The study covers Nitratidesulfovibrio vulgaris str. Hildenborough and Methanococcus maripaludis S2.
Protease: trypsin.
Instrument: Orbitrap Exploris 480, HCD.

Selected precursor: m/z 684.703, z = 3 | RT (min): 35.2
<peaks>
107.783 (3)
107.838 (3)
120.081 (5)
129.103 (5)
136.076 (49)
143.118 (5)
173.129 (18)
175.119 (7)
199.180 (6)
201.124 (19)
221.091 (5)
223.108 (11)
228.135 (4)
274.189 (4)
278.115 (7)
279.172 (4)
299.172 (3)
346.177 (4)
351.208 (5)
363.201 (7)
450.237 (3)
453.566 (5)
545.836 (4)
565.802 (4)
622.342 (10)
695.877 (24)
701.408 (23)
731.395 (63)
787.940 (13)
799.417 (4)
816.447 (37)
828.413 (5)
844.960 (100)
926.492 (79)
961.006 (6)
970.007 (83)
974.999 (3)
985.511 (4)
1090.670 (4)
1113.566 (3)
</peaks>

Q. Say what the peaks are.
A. 844.96 [y16++] | 970.01 [y18++] | 926.49 [y17++] | 731.40 [y13++] | 136.08 [Y immonium] | 695.88 [y12++] | 701.41 [y6] | 201.12 [b2] | 173.13 [a2] | 787.94 [y14++] | 622.34 [y11++] | 175.12 [y1] | 278.12 [internal YGG] | 961.01 [y18-H2O++] | 120.08 [F immonium] | 221.09 [internal YG] | 351.21 [y6++] | 565.80 [y10++] | 799.42 [y7-NH3] | 346.18 [b3-H2O] | 985.51 [y9-NH3] | 228.14 [internal GGI] | 1113.57 [y10-NH3] | 299.17 [internal GGIA]

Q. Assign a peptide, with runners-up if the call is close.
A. ISYGGIAFLQSVDVSPSRR, probability 99%

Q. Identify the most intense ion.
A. m/z 844.960 is assigned as y16++, that is, the last 16 residues (GGIAFLQSVDVSPSRR), charge 2+.